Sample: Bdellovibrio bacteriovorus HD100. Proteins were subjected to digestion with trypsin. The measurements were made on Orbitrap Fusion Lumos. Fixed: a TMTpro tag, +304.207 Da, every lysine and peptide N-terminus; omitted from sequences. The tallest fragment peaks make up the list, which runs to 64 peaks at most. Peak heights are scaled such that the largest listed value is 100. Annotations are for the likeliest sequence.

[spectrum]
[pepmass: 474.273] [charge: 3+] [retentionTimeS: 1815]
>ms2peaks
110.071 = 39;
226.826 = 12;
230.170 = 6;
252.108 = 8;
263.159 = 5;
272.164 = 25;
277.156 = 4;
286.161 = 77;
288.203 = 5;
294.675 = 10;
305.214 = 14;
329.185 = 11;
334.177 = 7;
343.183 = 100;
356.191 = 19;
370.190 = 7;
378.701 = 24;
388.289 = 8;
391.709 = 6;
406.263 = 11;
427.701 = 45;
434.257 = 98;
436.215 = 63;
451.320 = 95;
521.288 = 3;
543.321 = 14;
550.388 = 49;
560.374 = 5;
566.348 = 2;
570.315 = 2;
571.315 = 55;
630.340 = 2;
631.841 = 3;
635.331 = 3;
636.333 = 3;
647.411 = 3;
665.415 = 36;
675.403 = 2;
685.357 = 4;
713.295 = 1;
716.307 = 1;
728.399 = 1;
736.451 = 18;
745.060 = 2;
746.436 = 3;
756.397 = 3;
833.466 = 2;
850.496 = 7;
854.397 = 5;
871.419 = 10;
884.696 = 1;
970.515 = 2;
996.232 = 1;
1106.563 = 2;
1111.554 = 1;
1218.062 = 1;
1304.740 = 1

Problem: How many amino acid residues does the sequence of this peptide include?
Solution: Its length is 7 residues.

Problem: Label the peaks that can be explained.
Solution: y1 +K (451.320); y2 +V (550.388); y3 +D (665.415); y4 +A (736.451); y5 +N (850.496); b1 +E (434.257); b2 +H (571.315); b2^2 (286.161); b3 +N (685.357); b3^2 (343.183); b4 +A (756.397); b4^2 (378.701); b5 +D (871.419); b5^2 (436.215); y3-18 (647.411); y5-17 (833.466); b2-18^2 (277.156); b3-18^2 (334.177); b4-17^2 (370.190); b5-17 (854.397); b5-17^2 (427.701); a1 (406.263); a2 (543.321); a4 (728.399); internal HN (252.108); immonium H (110.071); tag ion (305.214)

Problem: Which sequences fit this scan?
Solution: EHNADVK
Chance of being right: 0.99
Lower-ranked matches: none found

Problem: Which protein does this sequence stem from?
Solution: histidine kinase (Bd3126, Q6MIM8), residues 521 to 527.

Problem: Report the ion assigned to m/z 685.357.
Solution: The ion observed at m/z 685.357 is b3. It represents the first 3 residues (EHN), charge 1+.